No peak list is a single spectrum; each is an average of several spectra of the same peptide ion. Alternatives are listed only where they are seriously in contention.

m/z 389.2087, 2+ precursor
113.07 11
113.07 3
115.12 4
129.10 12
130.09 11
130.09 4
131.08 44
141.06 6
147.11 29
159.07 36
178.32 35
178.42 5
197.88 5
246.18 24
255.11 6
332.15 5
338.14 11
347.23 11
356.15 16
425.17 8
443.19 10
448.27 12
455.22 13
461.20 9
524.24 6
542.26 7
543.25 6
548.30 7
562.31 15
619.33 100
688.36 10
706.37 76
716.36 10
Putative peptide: ASGNTTVK (firm, 99%)
Share of listed intensity explained: 68%
Cleavages seen: 7 of 7
Source protein: Pilin (traA, P04737)
Protein's organism: Escherichia coli
What each peak is: [(147.11, "y1+"), (246.18, "y2+"), (347.23, "y3+"), (448.27, "y4+"), (562.31, "y5+"), (619.33, "y6+"), (706.37, "y7+"), (159.07, "b2+"), (129.10, "y1-H2O+"), (130.09, "y1-NH3+"), (688.36, "y7-H2O+"), (141.06, "b2-H2O+"), (131.08, "a2+")]

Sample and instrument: Sample source (organism): Escherichia coli. Fragmented using HCD.